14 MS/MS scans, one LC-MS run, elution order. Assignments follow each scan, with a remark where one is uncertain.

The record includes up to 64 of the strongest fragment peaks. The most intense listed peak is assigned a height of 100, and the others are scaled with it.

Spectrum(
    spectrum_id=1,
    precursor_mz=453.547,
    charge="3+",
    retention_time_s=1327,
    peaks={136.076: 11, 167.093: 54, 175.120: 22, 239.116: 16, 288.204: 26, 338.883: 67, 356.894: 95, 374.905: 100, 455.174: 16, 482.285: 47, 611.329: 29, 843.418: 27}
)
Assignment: HTNYTMEH[Carbamidomethyl]IR, long shot; or HTNYTMEH[Carbamidomethyl]LR, long shot
These differ only by I and L, which have the same mass.
Marked peaks, taking the likeliest candidate:
* 175.120 = y1
* 288.204 = y2
* 482.285 = y3
* 611.329 = y4
* 843.418 = y6
* 239.116 = b2
* 455.174 = int(MEH[Carbamidomethyl])
* 136.076 = immonium Y

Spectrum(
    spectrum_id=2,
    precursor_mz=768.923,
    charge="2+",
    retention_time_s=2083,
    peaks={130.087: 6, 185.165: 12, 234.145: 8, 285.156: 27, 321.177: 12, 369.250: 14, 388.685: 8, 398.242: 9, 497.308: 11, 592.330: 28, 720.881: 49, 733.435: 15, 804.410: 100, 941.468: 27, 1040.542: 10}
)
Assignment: [Formyl]-VLKQVHPDTGISSK, toss-up; or VLK[Formyl]QVHPDTGISSK, long shot
These differ only in where the modification sits.
Marked peaks, taking the likeliest candidate:
* 234.145 = y2
* 321.177 = y3
* 592.330 = y6
* 804.410 = y8
* 941.468 = y9
* 1040.542 = y10
* 369.250 = b3
* 497.308 = b4
* 733.435 = b6
* 130.087 = y1-NH3

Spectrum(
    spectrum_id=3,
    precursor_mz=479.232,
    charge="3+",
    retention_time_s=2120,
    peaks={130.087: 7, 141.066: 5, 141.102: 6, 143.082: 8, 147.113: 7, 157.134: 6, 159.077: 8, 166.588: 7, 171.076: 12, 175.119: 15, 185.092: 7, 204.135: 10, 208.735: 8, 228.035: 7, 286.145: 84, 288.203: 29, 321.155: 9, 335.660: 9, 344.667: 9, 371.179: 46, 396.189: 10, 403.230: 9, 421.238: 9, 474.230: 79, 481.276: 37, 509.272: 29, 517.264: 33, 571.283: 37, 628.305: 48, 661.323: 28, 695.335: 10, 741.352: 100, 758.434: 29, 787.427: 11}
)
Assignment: GEPGPSGLP[Oxidation]GPP[Oxidation]GER, toss-up
Marked peaks:
* 175.119 = y1
* 474.230 = y4
* 571.283 = y5
* 286.145 = y5++
* 628.305 = y6
* 741.352 = y7
* 371.179 = y7++
* 695.335 = b8
* 159.077 = a2
* 143.082 = int(P[Oxidation]G-CO)
* 171.076 = int(P[Oxidation]G)
* 185.092 = int(PS)
* 396.189 = int(PGPSG)
* 509.272 = int(PGPSGL)

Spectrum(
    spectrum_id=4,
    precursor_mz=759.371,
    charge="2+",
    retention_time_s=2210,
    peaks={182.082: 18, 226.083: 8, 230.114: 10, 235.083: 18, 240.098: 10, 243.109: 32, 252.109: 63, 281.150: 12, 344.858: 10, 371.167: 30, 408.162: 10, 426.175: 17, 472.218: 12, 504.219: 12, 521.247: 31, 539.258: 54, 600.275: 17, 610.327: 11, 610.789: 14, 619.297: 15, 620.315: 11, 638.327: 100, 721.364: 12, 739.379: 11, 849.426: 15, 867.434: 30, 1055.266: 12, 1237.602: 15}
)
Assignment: NHSSLVTQQNQVY, near certain
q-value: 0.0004
Marked peaks:
* 182.082 = y1
* 281.150 = y2
* 252.109 = b2
* 426.175 = b4
* 539.258 = b5
* 638.327 = b6
* 739.379 = b7
* 867.434 = b8
* 1237.602 = b11
* 619.297 = b11++
* 235.083 = b2-NH3
* 408.162 = b4-H2O
* 521.247 = b5-H2O
* 620.315 = b6-H2O
* 721.364 = b7-H2O
* 849.426 = b8-H2O
* 610.789 = b11-NH3++
* 230.114 = int(TQ)
* 243.109 = int(QN)
* 371.167 = int(QQN)
* 472.218 = int(TQQN)

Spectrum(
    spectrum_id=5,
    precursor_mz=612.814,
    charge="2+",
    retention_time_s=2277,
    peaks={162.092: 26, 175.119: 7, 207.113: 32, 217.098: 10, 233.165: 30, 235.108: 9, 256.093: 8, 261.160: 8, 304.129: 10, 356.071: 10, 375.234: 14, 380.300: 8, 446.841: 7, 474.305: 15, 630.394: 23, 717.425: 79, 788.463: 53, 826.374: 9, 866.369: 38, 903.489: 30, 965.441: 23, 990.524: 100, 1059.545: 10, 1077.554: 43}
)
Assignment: FSSDASK[Formyl]VVTR, very likely
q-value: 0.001
Marked peaks:
* 175.119 = y1
* 375.234 = y3
* 474.305 = y4
* 630.394 = y5
* 717.425 = y6
* 788.463 = y7
* 903.489 = y8
* 990.524 = y9
* 1077.554 = y10
* 235.108 = b2
* 1059.545 = y10-H2O
* 217.098 = b2-H2O
* 304.129 = b3-H2O
* 207.113 = a2

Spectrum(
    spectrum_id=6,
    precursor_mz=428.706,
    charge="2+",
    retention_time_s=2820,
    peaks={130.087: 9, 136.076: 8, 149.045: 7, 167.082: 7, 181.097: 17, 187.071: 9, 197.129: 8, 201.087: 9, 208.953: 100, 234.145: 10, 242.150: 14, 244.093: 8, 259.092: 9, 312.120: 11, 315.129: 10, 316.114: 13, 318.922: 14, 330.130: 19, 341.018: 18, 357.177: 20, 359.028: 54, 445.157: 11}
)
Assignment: not identified

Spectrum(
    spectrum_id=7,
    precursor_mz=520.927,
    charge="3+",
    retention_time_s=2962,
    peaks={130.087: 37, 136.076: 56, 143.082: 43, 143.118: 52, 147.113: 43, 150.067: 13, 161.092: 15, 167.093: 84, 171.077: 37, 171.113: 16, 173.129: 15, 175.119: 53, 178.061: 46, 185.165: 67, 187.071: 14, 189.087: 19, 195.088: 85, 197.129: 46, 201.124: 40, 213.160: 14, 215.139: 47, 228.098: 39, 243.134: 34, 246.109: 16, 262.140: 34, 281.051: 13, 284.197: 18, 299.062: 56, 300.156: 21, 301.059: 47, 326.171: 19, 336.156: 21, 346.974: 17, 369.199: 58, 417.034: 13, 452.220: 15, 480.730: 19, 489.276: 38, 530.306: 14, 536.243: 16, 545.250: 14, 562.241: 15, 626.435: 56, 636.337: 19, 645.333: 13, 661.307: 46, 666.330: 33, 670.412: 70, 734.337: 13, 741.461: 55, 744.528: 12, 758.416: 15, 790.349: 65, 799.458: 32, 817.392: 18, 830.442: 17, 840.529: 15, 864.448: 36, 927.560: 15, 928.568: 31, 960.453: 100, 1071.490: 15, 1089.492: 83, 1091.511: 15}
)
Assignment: STGLIEGLEYEH[Carbamidomethyl]R, likely
Marked peaks:
* 175.119 = y1
* 369.199 = y2
* 661.307 = y4
* 790.349 = y5
* 452.220 = y6++
* 960.453 = y7
* 480.730 = y7++
* 1089.492 = y8
* 545.250 = y8++
* 189.087 = b2
* 246.109 = b3
* 1071.490 = y8-H2O
* 536.243 = y8-H2O++
* 171.077 = b2-H2O
* 228.098 = b3-H2O
* 161.092 = a2
* 284.197 = int(GLI)
* 300.156 = int(IEG)
* 136.076 = immonium Y

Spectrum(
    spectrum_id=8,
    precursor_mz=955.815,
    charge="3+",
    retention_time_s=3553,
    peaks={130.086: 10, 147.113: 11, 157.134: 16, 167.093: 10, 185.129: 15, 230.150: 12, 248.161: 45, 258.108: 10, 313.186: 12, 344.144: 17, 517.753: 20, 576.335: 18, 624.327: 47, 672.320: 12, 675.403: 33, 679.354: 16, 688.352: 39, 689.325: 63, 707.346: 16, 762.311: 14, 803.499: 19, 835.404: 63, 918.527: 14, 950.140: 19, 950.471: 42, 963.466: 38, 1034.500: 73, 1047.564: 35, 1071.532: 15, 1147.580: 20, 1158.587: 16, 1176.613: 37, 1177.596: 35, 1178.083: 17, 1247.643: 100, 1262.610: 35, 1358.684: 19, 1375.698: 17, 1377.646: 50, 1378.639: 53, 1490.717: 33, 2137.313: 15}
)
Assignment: ALQEAH[Carbamidomethyl]QQALDDLQAEEDKVNTLTK, toss-up; or ALQE[Carbamidomethyl]AHQQALDDLQAEEDKVNTLTK, long shot
These differ only in where the modification sits.
Marked peaks, taking the likeliest candidate:
* 147.113 = y1
* 248.161 = y2
* 576.335 = y5
* 675.403 = y6
* 803.499 = y7
* 918.527 = y8
* 1047.564 = y9
* 1176.613 = y10
* 1247.643 = y11
* 624.327 = y11++
* 1375.698 = y12
* 688.352 = y12++
* 185.129 = b2
* 313.186 = b3
* 707.346 = b6
* 835.404 = b7
* 963.466 = b8
* 1034.500 = b9
* 517.753 = b9++
* 1147.580 = b10
* 1262.610 = b11
* 1377.646 = b12
* 689.325 = b12++
* 1490.717 = b13
* 130.086 = y1-NH3
* 230.150 = y2-H2O
* 1158.587 = y10-H2O
* 1358.684 = y12-NH3
* 679.354 = y12-H2O++
* 1071.532 = y19-NH3++
* 157.134 = a2
* 950.140 = precursor-NH3+++
* 258.108 = int(QE)
* 344.144 = int(LDD)
* 950.471 = precursor-NH3+++ M+1
* 1378.639 = b12 M+1

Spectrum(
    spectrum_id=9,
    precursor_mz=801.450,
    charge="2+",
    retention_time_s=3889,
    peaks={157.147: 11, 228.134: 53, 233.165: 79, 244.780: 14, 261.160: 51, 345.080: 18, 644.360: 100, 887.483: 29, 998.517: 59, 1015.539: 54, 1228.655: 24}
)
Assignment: FILNVQSK[Formyl]PTAEVK, long shot
Marked peaks:
* 644.360 = y6
* 887.483 = y8
* 1015.539 = y9
* 1228.655 = y11
* 261.160 = b2
* 998.517 = y9-NH3
* 233.165 = a2
* 228.134 = int(LN)

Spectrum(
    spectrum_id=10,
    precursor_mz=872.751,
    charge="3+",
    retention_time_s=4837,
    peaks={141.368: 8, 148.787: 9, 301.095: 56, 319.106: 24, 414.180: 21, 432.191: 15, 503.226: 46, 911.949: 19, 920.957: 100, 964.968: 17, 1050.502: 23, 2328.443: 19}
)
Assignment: [Carbamidomethyl]-C[Carbamidomethyl]TLAWSPPLQDGGSDISHYVVEK, toss-up
Marked peaks:
* 920.957 = y17++
* 319.106 = b2
* 432.191 = b3
* 503.226 = b4
* 911.949 = y17-H2O++
* 301.095 = b2-H2O
* 414.180 = b3-H2O

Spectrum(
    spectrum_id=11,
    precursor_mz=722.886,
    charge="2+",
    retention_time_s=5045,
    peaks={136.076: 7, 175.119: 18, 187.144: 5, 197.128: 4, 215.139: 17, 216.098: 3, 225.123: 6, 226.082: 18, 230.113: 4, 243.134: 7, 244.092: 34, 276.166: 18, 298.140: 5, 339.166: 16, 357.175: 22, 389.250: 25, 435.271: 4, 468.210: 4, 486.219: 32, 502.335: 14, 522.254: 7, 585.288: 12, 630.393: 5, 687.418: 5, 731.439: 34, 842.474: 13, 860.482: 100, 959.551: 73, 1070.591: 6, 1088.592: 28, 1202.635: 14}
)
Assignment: [Formyl]-TINEVETQILTR, very likely
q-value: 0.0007
Marked peaks:
* 175.119 = y1
* 276.166 = y2
* 389.250 = y3
* 502.335 = y4
* 630.393 = y5
* 731.439 = y6
* 860.482 = y7
* 959.551 = y8
* 1088.592 = y9
* 1202.635 = y10
* 243.134 = b2
* 357.175 = b3
* 486.219 = b4
* 585.288 = b5
* 842.474 = y7-H2O
* 1070.591 = y9-H2O
* 225.123 = b2-H2O
* 339.166 = b3-H2O
* 468.210 = b4-H2O
* 215.139 = a2
* 216.098 = int(NE-CO)
* 226.082 = int(NE-H2O)
* 230.113 = int(TQ)
* 244.092 = int(NE)

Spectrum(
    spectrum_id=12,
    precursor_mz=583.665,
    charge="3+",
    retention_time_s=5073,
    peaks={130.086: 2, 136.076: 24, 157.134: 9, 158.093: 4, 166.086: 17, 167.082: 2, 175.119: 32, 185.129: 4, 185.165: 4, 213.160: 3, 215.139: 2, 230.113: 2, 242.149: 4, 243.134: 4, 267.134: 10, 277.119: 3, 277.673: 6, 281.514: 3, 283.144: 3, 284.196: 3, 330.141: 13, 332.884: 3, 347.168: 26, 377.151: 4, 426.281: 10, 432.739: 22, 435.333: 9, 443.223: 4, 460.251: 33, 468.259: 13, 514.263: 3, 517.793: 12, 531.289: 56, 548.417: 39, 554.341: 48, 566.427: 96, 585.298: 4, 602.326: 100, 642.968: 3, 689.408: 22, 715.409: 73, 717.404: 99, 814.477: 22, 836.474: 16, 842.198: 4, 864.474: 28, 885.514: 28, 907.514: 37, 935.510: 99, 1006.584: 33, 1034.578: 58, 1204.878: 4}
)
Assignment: [Carbamidomethyl]-RVIQYFAVIAAIGDR, likely
Marked peaks:
* 175.119 = y1
* 347.168 = y3
* 460.251 = y4
* 531.289 = y5
* 602.326 = y6
* 715.409 = y7
* 814.477 = y8
* 885.514 = y9
* 426.281 = b3
* 554.341 = b4
* 277.673 = b4++
* 717.404 = b5
* 864.474 = b6
* 432.739 = b6++
* 935.510 = b7
* 468.259 = b7++
* 1034.578 = b8
* 517.793 = b8++
* 158.093 = y1-NH3
* 330.141 = y3-NH3
* 443.223 = y4-NH3
* 514.263 = y5-NH3
* 585.298 = y6-NH3
* 689.408 = a5
* 836.474 = a6
* 907.514 = a7
* 1006.584 = a8
* 157.134 = int(IA-CO)
* 185.129 = int(IA)
* 185.165 = int(VI-CO)
* 213.160 = int(VI)
* 242.149 = int(IQ)
* 284.196 = int(AVI)
* 136.076 = immonium Y

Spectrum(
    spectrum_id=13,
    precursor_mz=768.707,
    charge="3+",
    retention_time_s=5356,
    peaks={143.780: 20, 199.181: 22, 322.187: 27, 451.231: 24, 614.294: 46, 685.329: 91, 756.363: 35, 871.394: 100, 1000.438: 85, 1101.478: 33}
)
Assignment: ILENEFTVSGLTEDAAYEFR, very likely
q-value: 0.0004
Marked peaks:
* 322.187 = y2
* 451.231 = y3
* 614.294 = y4
* 685.329 = y5
* 756.363 = y6
* 871.394 = y7
* 1000.438 = y8
* 1101.478 = y9
* 199.181 = a2

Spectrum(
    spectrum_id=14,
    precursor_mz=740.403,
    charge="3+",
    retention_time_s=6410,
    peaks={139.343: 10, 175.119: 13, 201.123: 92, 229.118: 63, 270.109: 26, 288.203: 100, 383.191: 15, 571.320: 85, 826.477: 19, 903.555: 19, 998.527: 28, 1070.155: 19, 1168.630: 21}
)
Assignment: DIVPGDIVEIAVGDK[Formyl]VPADIR, toss-up
Marked peaks:
* 175.119 = y1
* 288.203 = y2
* 571.320 = y5
* 826.477 = y7
* 998.527 = y9
* 1168.630 = y11
* 229.118 = b2
* 201.123 = a2
* 270.109 = int(PGD)
* 383.191 = int(PGDI)

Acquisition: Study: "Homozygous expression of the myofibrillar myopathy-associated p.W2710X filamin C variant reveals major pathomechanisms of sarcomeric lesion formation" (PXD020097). Taxon: Mus musculus. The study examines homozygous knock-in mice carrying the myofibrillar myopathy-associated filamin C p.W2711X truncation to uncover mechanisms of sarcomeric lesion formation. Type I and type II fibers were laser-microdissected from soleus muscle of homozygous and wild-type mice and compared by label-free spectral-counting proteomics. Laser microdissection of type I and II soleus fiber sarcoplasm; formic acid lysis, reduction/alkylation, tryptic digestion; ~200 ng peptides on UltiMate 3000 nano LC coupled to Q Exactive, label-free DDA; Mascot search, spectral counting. Conditions of this sample: material: soleus muscle fiber sarcoplasm, laser-microdissected; extract: tryptic digest. The protease here was trypsin. Data acquired on Q Exactive.